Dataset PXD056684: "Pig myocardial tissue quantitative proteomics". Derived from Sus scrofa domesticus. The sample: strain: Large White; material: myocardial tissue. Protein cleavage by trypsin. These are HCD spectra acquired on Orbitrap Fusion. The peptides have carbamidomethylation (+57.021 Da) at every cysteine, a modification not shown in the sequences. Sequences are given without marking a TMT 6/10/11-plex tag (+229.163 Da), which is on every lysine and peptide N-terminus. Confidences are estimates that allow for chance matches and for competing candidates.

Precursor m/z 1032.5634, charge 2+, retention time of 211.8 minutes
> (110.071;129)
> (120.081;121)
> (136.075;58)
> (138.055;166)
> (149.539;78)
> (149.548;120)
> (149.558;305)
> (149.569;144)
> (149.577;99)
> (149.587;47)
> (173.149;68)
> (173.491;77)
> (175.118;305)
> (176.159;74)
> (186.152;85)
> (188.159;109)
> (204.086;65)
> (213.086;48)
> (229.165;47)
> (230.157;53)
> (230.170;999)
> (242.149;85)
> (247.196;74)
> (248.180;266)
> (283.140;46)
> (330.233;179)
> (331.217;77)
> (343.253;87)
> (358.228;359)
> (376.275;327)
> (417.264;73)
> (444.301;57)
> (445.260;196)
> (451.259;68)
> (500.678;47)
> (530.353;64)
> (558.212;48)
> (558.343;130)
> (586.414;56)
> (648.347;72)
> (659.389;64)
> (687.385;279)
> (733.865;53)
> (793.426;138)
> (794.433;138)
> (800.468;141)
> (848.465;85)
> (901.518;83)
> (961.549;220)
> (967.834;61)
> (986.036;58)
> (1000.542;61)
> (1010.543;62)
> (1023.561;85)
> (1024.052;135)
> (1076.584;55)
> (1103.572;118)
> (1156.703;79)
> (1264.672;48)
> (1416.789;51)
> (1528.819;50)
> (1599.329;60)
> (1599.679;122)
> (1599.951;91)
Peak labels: 175.118 -> y_1, 648.347 -> y_5, 848.465 -> y_7, 961.549 -> y_8, 1076.584 -> y_9, 358.228 -> b_1, 445.260 -> b_2, 558.343 -> b_3, 687.385 -> b_4, 800.468 -> b_5, 901.518 -> b_6, 1103.572 -> b_8, 330.233 -> a_1, 417.264 -> a_2, 530.353 -> a_3, 659.389 -> a_4, 1023.561 -> precursor-H2O²⁺, 1024.052 -> precursor-NH3²⁺, 230.170 -> tag ion
Leading candidate: QSLELTSDLSILQMTR - secure
Modifications: only the fixed ones; Monoisotopic mass: 2063.1135 Da; Error: -0.6 ppm; Matched intensity: 46%; Bonds covered: 11 of 15; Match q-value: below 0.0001; Measured neutral mass: 2063.112 Da; Residues whose order the peaks leave open: S10-I11, L12-T15